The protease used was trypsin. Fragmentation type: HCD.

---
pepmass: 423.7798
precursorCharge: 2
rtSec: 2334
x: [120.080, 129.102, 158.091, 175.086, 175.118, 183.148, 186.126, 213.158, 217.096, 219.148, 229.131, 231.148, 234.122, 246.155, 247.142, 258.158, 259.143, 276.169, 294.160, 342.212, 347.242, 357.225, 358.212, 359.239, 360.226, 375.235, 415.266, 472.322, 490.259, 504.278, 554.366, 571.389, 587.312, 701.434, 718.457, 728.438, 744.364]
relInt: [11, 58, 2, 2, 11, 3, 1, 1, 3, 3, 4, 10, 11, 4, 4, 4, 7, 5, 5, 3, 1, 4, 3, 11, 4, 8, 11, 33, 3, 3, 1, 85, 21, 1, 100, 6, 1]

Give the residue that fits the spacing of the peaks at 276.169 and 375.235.
The residue mass of valine (V) is 99.068, which matches the gap of 99.066.

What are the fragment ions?
y1 +R	175.118
y2 +A	246.155
y3 +L	359.239
y4 +L	472.322
y5 +V	571.389
y6 +F	718.457
b2 +KF	276.169
b3 +V	375.235
y1-NH3	158.091
y2-NH3	229.131
y3-NH3	342.212
y5-NH3	554.366
y6-NH3	701.434
b2-H2O	258.158
b2-NH3	259.143
b3-H2O	357.225
b3-NH3	358.212
a3	347.242
prec-NH3^2	415.266
internal VL	213.158
internal FV-CO	219.148
internal FV	247.142
internal FVL	360.226
immonium F	120.080

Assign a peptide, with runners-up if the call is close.
KFVLLAR
Confidence: confident, 99%

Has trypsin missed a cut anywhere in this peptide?
1, namely after K1.

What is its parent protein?
Arf-GAP with dual PH domain-containing protein 2 (ADAP2, Q9NPF8), residues 153 to 159.